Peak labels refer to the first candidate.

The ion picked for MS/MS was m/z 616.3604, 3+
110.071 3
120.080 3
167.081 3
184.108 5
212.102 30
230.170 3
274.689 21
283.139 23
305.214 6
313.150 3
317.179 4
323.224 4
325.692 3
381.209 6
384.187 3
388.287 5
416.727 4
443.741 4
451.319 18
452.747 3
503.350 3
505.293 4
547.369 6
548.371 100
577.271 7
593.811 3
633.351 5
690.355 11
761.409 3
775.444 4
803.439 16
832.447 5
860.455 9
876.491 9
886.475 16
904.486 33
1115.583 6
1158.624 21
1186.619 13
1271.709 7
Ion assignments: 451.319 is y1 +K[TMTpro]; 548.371 is y2 +P; 274.689 is y2++; 577.271 is b4; 690.355 is b5 +I; 803.439 is b6 +L; 904.486 is b7 +T; 452.747 is b7++; 1115.583 is b9 +PN; 1186.619 is b10 +A; 593.811 is b10++; 886.475 is b7-H2O; 443.741 is b7-H2O++; 775.444 is a6; 876.491 is a7; 1158.624 is a10; 184.108 is PN-CO internal; 212.102 is PN internal; 283.139 is PNA internal; 313.150 is TPN internal; 384.187 is TPNA internal; 305.214 is intact tag
Best match: QRYEILTPNAIPK[TMTpro] [near certain, 99%]
Mods: a TMTpro tag on K13 | Molecular formula: C78[13C]7H140N20[15N]2O23 | Precursor error: -2.4 ppm | Explained intensity: 82% | Backbone bonds with an ion: 8 of 12

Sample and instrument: Sample origin: Homo sapiens. The digest was prepared with trypsin. Instrument = Orbitrap Exploris 480; fragmentation = HCD.